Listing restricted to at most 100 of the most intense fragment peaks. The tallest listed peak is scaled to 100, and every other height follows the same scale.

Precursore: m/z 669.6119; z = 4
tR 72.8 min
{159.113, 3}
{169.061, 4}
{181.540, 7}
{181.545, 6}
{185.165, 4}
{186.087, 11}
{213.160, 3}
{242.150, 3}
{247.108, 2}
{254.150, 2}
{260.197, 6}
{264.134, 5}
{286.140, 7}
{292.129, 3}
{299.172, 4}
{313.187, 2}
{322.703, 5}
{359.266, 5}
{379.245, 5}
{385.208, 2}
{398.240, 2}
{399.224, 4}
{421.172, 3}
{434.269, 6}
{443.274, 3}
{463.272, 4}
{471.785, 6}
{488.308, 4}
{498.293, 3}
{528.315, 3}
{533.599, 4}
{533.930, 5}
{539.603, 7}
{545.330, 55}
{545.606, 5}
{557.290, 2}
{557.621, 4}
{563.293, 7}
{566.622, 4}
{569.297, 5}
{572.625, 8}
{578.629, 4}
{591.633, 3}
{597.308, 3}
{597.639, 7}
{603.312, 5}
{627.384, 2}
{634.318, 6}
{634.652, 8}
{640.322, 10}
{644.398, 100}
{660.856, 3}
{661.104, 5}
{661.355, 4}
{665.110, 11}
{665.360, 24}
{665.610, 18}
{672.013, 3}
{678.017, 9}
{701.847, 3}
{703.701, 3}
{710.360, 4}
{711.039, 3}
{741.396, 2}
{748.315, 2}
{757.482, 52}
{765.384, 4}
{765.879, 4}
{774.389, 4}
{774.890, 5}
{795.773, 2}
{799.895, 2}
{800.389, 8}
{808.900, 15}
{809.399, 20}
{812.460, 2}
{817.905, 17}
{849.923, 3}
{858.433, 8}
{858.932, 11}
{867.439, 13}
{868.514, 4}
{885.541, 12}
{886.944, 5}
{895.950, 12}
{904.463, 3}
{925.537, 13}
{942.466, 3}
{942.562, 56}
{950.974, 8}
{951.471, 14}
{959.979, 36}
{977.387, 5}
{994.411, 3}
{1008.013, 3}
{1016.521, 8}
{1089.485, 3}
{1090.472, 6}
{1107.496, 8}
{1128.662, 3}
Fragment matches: y2 +LK = 260.20 | y3 +V = 359.27 | y4 +E = 488.31 | y5 +G = 545.33 | y6 +V = 644.40 | y6(2+) = 322.70 | y7 +I = 757.48 | y7(2+) = 379.25 | y8 +Q = 885.54 | y8(2+) = 443.27 | y9 +G = 942.56 | y9(2+) = 471.79 | y11 +SV = 1128.66 | b2 +QY = 292.13 | b3 +E = 421.17 | b8 = 994.41 | b9 +L = 1107.50 | b12(2+) +KAL = 710.36 | b13(2+) +Q = 774.39 | b14(2+) +S = 817.91 | b14(3+) = 545.61 | b15(2+) +V = 867.44 | b15(3+) = 578.63 | b16(2+) +G = 895.95 | b16(3+) = 597.64 | b17(2+) +Q = 959.98 | b17(3+) = 640.32 | b18(2+) +I = 1016.52 | b18(3+) = 678.02 | b19(3+) +V = 711.04 | y8-17 = 868.51 | y8-18(2+) = 434.27 | y9-17 = 925.54 | y9-17(2+) = 463.27 | b6-17 = 748.32 | b8-17 = 977.39 | b9-18 = 1089.49 | b9-17 = 1090.47 | b12-17(2+) = 701.85 | b13-18(2+) = 765.38 | b13-17(2+) = 765.88 | b14-18(2+) = 808.90 | b14-17(2+) = 809.40 | b15-18(2+) = 858.43 | b15-17(2+) = 858.93 | b16-18(2+) = 886.94 | b17-18(2+) = 950.97 | b17-17(2+) = 951.47 | b18-17(2+) = 1008.01 | a2 = 264.13 | prec-18(4+) = 665.11 | prec-17(4+) = 665.36 | int. IV-28 = 185.17 | int. GQ = 186.09 | int. IV = 213.16 | int. LQ = 242.15 | int. VGE = 286.14 | int. GQI = 299.17 | int. ALQ = 313.19 | int. VGEV = 385.21 | int. VGQI = 398.24 | int. IVGE = 399.22 | prec-17(4+) 13C = 665.61 | b13(2+) 13C = 774.89
First choice: QYEKSENDLKALQSVGQIVGEVLK
Match probability: 99%
Monoisotopic mass: 2674.4178 Da | Mass error: +0.3 ppm | Backbone bonds with an ion: 15 of 23 | Protein: 26S proteasome regulatory subunit 10B (PSMC6, P62333) | Species: Homo sapiens | Observed mass: 2674.418 Da | Stretches of unproven order: Q1-Y2, K4-D8, K10-L12, L23-K24

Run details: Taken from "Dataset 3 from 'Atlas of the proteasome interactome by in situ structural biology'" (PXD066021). The analysed material came from Homo sapiens. Recorded for this sample: strain: HCT116; material: cells; genotype: RPN11 biotin-TEV tagged knock-in; treatment: in situ SDA UV crosslinking. Protease for the digest: trypsin. Which instrument? Orbitrap Eclipse.